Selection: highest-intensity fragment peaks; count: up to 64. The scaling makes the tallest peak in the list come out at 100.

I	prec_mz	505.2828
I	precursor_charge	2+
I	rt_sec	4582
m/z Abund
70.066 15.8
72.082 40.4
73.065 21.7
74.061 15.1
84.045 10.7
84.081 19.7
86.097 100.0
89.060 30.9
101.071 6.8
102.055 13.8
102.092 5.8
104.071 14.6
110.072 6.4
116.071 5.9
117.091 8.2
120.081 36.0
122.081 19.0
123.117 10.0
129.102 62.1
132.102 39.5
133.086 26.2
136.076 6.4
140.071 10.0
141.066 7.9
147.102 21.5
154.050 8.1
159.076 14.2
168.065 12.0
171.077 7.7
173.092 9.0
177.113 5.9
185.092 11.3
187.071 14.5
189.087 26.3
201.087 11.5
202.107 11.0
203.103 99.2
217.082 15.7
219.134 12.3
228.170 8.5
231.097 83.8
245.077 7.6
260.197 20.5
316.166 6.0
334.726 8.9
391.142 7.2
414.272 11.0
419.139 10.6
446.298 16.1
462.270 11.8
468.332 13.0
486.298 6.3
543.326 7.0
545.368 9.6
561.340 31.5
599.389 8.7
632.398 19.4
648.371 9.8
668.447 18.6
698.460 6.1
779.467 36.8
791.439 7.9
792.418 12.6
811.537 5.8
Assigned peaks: 72.082 -> immonium V, 74.061 -> a1+, 84.045 -> immonium E-H2O, 84.081 -> immonium K-NH3, 86.097 -> immonium L/I, 102.055 -> immonium E, 120.081 -> immonium F, 132.102 -> y1+, 203.103 -> a2+, 219.134 -> y2+, 228.170 -> internal-VK, 231.097 -> b2+, 414.272 -> internal-SVKV, 446.298 -> y4+, 462.270 -> internal-FSVK, 545.368 -> y5+, 632.398 -> y6+, 779.467 -> y7+
Best candidate: TEFSVKVSL (prob. 0.99)
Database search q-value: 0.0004

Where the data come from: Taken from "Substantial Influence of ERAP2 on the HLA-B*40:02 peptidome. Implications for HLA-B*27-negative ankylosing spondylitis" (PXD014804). This sample is of Homo sapiens origin. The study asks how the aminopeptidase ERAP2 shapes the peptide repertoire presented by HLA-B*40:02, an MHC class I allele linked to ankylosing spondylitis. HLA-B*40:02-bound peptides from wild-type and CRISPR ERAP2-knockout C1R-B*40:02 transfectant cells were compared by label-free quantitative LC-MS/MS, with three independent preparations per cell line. The sample: strain: HMy2.C1R transfected with HLA-B*40:02; material: B lymphoblastoid cells; extract: HLA class I-bound peptides (W6/32 immunoaffinity, acid elution). Protease: none. MS/MS on Q Exactive, fragmentation by HCD.